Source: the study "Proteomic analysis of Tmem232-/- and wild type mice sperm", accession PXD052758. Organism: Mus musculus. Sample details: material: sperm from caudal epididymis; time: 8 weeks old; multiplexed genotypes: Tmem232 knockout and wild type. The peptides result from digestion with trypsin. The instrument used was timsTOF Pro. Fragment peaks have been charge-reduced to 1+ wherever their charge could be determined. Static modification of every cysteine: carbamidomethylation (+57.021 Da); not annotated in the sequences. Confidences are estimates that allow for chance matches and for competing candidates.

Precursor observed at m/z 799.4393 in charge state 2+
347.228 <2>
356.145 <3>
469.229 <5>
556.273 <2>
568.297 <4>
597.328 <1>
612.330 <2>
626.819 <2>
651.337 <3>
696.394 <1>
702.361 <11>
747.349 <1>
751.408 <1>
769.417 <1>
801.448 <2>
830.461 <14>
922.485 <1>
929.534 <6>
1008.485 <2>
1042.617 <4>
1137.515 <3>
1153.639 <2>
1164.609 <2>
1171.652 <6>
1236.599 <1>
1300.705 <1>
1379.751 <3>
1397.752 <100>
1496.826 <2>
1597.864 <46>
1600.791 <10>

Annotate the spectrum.
mz,ion
347.228,y3+
702.361,y6+
830.461,y7+
929.534,y8+
1042.617,y9+
1171.652,y10+
1300.705,y11+
1397.752,y12+
1496.826,y13+
1153.639,y10-H2O+
1379.751,y12-H2O+
651.337,b6-H2O+
1597.864,precursor+
356.145,internal-PEE
469.229,internal-PEEL
568.297,internal-PEELV
696.394,internal-PEELVK

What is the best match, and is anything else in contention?
TVPEELVKPEELSK
ID confidence: 0.99

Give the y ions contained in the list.
y3, y6, y7, y8, y9, y10, y11, y12 and y13.